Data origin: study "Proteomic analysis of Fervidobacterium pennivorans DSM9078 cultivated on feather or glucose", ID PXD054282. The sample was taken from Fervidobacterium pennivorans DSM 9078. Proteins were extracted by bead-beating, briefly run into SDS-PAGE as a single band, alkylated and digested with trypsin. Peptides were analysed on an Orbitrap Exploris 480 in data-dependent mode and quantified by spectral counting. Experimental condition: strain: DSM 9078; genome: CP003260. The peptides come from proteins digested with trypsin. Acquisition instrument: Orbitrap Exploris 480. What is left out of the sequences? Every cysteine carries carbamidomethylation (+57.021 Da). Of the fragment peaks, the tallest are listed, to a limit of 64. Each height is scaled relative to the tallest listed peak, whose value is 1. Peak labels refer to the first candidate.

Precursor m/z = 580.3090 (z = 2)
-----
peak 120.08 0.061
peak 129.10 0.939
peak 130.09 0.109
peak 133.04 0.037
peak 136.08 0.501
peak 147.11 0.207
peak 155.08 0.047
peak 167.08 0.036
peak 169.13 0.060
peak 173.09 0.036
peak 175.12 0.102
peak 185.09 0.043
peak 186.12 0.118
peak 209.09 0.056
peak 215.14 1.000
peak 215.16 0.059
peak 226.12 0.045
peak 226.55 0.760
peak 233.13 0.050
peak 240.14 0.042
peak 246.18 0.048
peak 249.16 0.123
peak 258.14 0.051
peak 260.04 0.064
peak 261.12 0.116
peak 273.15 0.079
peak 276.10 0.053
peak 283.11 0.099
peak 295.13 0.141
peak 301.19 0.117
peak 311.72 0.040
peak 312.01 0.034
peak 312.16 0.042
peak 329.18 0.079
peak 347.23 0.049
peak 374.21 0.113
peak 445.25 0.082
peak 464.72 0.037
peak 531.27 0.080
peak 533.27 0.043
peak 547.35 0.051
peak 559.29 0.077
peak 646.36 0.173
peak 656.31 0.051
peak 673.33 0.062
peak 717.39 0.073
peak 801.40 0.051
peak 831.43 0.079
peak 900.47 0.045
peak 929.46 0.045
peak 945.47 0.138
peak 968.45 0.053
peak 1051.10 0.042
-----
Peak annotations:
136.08,imm(Y)
215.14,y2
273.15,b3
312.16,y3-NH3
329.18,y3
374.21,int PYI
464.72,b9-NH3^2
533.27,b5
646.36,b6
673.33,int PYIANN
717.39,b7
831.43,b8
945.47,b9
Proposed peptide: SGKPYIANNPV
P(correct): 0.99
PTMs: none; Chemical formula: C52H82N14O16; Precursor mass error: +0.1 ppm; Explained intensity: 36%; Cleavages seen: 6 of 10; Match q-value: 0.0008; Source protein: ABC-type sugar transport system, periplasmic component (Ferpe_1216, H9UCR1); Location: 209-219; Organism: Fervidobacterium pennivorans; Measured neutral mass: 1158.603 Da